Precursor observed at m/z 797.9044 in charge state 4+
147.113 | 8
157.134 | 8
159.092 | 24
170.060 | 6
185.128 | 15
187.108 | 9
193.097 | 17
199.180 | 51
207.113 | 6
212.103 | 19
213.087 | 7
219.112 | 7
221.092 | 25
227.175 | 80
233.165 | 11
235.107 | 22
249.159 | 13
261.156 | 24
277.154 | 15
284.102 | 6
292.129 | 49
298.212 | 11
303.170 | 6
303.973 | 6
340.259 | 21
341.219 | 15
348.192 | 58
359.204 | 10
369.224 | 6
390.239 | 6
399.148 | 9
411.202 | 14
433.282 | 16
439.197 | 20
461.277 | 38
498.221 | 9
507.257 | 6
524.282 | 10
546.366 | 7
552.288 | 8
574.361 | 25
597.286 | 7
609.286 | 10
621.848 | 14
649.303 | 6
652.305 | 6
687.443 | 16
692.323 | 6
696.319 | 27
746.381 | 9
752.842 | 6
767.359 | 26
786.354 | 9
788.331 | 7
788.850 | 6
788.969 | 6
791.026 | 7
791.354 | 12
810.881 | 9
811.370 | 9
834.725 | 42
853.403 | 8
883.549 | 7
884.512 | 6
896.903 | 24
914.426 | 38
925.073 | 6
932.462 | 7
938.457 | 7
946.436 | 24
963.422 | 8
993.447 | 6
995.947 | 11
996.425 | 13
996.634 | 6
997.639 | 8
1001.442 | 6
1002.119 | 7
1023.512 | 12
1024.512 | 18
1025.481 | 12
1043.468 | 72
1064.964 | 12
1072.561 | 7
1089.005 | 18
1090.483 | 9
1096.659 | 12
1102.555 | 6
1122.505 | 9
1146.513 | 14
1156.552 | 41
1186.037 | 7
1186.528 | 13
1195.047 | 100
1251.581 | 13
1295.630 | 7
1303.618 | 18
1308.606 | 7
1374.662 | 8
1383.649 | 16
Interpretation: LLIYAILPDGEVVGDSARYEVEHC[Carbamidomethyl]LDNK
Estimated confidence: 0.99
Modified residues: carbamidomethylation on C24
Chemical formula: C141H222N36O46S
Theoretical neutral mass: 3187.5860 Da
Precursor mass error: +0.8 ppm
Explained intensity: 42%
Backbone bonds with an ion: 15 of 27
Source protein: Alpha-2-macroglobulin variant 23 (A2M, K4JF16)
Position in protein: 540-567
Measured neutral mass: 3187.588 Da
Residues the ladder does not order: Y4-A5, G10-V12, G14-D15, A17-E22, C24-D26
Annotation:
147.113 y1
199.180 a2
227.175 b2
261.156 y2
298.212 internal AIL
340.259 b3
348.192 internal IYA
390.239 internal LIY
461.277 internal LIYA
498.221 internal PDGEV
546.366 a5
574.361 b5
597.286 internal PDGEVV
649.303 y5
687.443 b6
767.359 y12^2+
786.354 y6
810.881 y13^2+
834.725 y22^3+
896.903 y15^2+
946.436 y16^2+
1089.005 y19^2+
1146.513 y20^2+
1186.037 y21-18^2+
1186.528 y21-17^2+
1195.047 y21^2+
1251.581 y22^2+
Likely interfering peptide: GYAFIEFASFEDAK, charge 2, m/z 797.88; its peaks: b2 221.092, b3 292.129, b4 439.197, y5 609.286, y6 696.319, y8 914.426, y9 1043.468, y10 1156.552, y11 1303.618, y12 1374.662

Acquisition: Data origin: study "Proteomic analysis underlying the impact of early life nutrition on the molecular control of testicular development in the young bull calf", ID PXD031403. The sample originates from Bos taurus. The sample: material: testes parenchyma. Cleaved with trypsin. Instrument used: Q Exactive. Fragmentation used: HCD.